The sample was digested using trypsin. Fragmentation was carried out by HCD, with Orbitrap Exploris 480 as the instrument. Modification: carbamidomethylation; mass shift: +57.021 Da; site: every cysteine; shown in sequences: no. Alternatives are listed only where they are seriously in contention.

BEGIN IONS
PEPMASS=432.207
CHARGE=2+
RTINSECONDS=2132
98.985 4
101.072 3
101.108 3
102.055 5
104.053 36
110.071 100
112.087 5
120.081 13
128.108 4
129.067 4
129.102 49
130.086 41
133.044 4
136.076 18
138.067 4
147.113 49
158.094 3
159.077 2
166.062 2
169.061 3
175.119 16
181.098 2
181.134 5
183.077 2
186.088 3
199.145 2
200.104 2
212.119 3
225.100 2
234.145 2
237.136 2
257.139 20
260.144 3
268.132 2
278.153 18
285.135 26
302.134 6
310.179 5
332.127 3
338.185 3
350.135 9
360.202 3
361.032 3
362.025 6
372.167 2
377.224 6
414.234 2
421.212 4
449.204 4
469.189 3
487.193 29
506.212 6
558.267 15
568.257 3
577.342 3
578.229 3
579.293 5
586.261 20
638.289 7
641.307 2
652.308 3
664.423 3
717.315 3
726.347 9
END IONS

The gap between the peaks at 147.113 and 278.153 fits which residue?
Peak-to-peak difference 131.040; matches methionine (M), residue mass 131.040.

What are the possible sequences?
HFSDVMK, 99%

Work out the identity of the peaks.
| m/z | ion |
|---|---|
| 110.07 | Imm-H |
| 129.10 | y1-H2O |
| 147.11 | y1 |
| 130.09 | y1-NH3 |
| 104.05 | Imm-M |
| 487.19 | b4 |
| 285.14 | b2 |
| 586.26 | b5 |
| 257.14 | a2 |
| 278.15 | y2 |
| 558.27 | a5 |
| 120.08 | Imm-F |
| 350.14 | int. FSD |
| 726.35 | y6 |
| 302.13 | int. SDV |
| 377.22 | y3 |
| 449.20 | int. FSDV |
| 469.19 | b4-H2O |
| 332.13 | int. FSD-H2O |
| 101.11 | Imm-K |
| 260.14 | y2-H2O |
| 568.26 | b5-H2O |
| 372.17 | b3 |

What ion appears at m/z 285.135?
The identity of the m/z 285.135 peak is b2: the first 2 residues (HF), charge 1+.

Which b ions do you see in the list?
b2, b3, b4 and b5.